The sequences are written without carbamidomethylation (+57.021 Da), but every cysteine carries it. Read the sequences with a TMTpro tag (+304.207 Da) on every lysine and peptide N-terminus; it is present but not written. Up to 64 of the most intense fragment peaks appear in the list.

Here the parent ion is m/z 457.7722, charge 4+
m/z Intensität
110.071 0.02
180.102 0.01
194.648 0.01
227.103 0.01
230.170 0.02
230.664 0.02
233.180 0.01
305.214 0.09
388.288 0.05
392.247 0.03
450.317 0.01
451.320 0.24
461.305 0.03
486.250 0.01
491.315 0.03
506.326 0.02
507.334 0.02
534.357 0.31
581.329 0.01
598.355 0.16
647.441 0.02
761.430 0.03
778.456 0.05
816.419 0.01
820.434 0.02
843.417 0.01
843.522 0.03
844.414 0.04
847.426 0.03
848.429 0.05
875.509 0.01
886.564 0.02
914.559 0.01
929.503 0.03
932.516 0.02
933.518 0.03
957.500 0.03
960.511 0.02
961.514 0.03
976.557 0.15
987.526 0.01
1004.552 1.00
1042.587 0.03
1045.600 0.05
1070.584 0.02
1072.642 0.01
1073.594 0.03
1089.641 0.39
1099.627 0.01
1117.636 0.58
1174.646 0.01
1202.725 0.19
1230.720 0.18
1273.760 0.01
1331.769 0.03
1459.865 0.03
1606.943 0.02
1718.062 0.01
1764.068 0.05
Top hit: SVMRPELIM[Oxidation]K, 99%
PTMs: oxidation on M9
Formula: C68[13C]14H144N16[15N]4O21S2
Monoisotopic mass: 1827.0607 Da
Precursor mass error: -0.6 ppm
Matched intensity: 80%
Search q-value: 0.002
Peptide ends: one end was not made by the enzyme
Order taken from the database: M3-R4
Fragment matches: b6+ = 1004.552, b7+ = 1117.636, a7+ = 1089.641, y2-CH4SO+ = 534.357, y1+ = 451.320, a8+ = 1202.725, b8+ = 1230.720, y2+ = 598.355, a6+ = 976.557, cleaved tag = 305.214, b4+ = 778.456, b4-NH3+ = 761.430, b1+ = 392.247, b2+ = 491.315, y3-CH4SO+ = 647.441, b5+ = 875.509, b6-NH3+ = 987.526, internal PE = 227.103, b7-H2O+ = 1099.627, y2-NH3+ = 581.329, y8-CH4SO+ = 1273.760

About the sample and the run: The specimen is from Rattus norvegicus. The sample: material: hippocampus; time: aged (70 weeks old at start); tmt mix: ethanol gavage and water gavage rats; fraction: 12. Protease used: trypsin. The data come from Q Exactive HF.